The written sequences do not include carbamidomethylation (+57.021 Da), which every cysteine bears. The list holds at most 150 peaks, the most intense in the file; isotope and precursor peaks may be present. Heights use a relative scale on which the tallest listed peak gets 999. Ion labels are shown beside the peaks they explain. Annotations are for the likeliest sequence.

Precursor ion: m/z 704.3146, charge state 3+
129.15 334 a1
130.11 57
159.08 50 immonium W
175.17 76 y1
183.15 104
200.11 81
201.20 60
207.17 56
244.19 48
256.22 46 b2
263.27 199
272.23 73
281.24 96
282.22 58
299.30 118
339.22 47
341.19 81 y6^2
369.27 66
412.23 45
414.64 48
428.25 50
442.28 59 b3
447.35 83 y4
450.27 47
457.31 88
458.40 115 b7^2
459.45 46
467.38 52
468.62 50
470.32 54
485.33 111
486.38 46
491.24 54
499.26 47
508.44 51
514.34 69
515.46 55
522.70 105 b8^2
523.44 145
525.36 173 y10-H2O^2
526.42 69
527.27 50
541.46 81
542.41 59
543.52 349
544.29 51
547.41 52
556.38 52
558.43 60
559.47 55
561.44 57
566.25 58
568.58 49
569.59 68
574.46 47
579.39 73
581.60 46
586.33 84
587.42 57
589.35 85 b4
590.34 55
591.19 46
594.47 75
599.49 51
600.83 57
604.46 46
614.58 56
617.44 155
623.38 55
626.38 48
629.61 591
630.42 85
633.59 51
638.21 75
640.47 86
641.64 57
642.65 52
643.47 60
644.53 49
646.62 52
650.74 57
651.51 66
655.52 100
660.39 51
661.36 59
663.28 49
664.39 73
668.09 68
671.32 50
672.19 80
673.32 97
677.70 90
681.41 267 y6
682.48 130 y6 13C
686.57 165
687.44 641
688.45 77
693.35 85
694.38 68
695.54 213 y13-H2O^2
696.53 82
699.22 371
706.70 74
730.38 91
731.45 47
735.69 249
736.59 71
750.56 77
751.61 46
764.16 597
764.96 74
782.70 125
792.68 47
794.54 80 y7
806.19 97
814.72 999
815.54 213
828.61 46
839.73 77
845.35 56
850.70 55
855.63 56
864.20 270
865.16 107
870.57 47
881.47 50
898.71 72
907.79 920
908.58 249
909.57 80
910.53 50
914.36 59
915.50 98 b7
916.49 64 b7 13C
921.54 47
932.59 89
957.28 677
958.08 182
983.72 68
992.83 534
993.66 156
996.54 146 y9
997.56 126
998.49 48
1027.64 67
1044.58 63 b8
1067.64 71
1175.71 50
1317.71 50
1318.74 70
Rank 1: RVWM[Oxidation]DPNEASDISM[Oxidation]ANSR [99%]
Mods: oxidation on M4 and oxidation on M14
Elemental formula: C85H135N27O32S2
Theoretical neutral mass: 2109.9208 Da
Precursor mass error: +0.6 ppm
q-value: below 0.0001
Protein match: Ribosomal protein RPL19 (RPL19, A0A125YMW1)
Observed mass: 2109.922 Da
Order not shown by the fragments: R1-V2, D5-N7, S10-D11, S13-M14, A15-S17

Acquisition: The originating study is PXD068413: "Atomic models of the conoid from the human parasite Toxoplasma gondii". Species: Toxoplasma gondii. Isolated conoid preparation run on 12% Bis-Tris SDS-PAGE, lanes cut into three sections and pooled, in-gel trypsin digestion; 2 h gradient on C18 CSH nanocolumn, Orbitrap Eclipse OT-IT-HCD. The protease here was trypsin. The data come from Orbitrap Eclipse. The fragment scans are low resolution (about ±0.5 m/z).